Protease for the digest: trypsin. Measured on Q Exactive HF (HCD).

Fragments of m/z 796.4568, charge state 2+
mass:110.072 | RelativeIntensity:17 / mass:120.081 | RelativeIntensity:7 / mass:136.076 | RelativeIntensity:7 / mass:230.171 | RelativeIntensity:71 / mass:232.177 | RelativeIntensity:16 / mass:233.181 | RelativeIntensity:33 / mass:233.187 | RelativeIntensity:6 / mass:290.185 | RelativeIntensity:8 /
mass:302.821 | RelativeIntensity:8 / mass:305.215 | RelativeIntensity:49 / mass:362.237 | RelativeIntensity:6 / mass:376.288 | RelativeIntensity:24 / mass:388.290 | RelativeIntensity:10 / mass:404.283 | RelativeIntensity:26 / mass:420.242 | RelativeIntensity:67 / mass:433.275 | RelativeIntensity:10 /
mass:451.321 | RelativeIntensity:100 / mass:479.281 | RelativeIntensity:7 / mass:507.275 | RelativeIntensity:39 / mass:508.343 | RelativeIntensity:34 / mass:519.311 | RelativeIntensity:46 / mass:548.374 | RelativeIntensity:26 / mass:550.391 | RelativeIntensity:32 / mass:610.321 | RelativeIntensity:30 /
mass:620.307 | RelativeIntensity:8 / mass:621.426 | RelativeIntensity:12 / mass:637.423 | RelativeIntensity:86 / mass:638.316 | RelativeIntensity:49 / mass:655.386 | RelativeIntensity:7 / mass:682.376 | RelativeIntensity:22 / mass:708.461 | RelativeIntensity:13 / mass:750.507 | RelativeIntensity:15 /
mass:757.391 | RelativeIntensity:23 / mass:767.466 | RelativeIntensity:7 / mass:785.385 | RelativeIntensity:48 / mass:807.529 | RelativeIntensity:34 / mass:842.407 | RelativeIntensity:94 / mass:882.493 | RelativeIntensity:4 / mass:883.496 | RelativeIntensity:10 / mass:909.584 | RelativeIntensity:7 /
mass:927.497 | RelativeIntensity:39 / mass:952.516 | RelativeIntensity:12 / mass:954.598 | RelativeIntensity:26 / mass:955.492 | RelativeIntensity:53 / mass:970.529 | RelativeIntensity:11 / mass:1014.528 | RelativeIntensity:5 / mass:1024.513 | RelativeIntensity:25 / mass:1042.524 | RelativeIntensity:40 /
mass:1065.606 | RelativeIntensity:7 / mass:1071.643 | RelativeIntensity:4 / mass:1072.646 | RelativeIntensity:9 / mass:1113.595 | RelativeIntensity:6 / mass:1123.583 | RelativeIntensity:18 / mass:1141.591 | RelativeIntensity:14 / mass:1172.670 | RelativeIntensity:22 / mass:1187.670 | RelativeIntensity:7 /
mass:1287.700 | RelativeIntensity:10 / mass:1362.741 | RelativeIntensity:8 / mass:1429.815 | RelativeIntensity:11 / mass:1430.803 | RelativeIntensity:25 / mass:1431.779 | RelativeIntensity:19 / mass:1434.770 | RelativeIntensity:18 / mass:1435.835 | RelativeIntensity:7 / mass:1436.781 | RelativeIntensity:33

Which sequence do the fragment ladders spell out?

Precursor m/z 796.4568 at 2+ works out to 1590.899 Da neutral mass.

y ions in order from the C-terminus, measured from water plus a proton (19.018):
y1 451.321: +432.303 = K(+304.21)
y2 550.391: +99.070 = V
y3 637.423: +87.032 = S
y4 750.507: +113.084 = L/I
y5 807.529: +57.022 = G
y6 954.598: +147.069 = F
y8 1172.670: +218.072 = a gap consistent with A + M(+15.99), or M + S
What is left from the last y ion to MH+: 419.24 = D with the terminal +304.21

b ladder (N-terminus first), start = proton (1.007):
b1 420.242: +419.235 = D with the terminal +304.21
b2 507.275: +87.033 = S
b3 638.316: +131.041 = M
b4 785.385: +147.069 = F
b5 842.407: +57.022 = G
b6 955.492: +113.085 = L/I
b7 1042.524: +87.032 = S
b8 1141.591: +99.067 = V
From the end of the b ladder to the whole peptide (MH+, less water): 432.30 = K(+304.21)

The match is the peptide (tmtpro)-DSMFGISVK(tmtpro). Its calculated mass is 1590.894 Da. The ladders do not distinguish L from I.

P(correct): 99%
Interpreted peaks: 120.081 = imm(F), 305.215 = intact tag, 420.242 = b(1), 451.321 = y(1), 479.281 = a(2), 507.275 = b(2), 550.391 = y(2), 610.321 = a(3), 620.307 = b(3)-H2O, 637.423 = y(3), 638.316 = b(3), 750.507 = y(4), 757.391 = a(4), 785.385 = b(4), 807.529 = y(5), 842.407 = b(5), 927.497 = a(6), 954.598 = y(6), 955.492 = b(6), 1014.528 = a(7), 1024.513 = b(7)-H2O, 1042.524 = b(7), 1113.595 = a(8), 1123.583 = b(8)-H2O, 1141.591 = b(8), 1172.670 = y(8)
Probably mixed in: (tmtpro)-VDYLSSLGK(tmtpro) (2+), giving 508.343 = y(2), 519.311 = b(2), 621.426 = y(3), 682.376 = b(3), 708.461 = y(4), 882.493 = b(5), 1071.643 = y(7)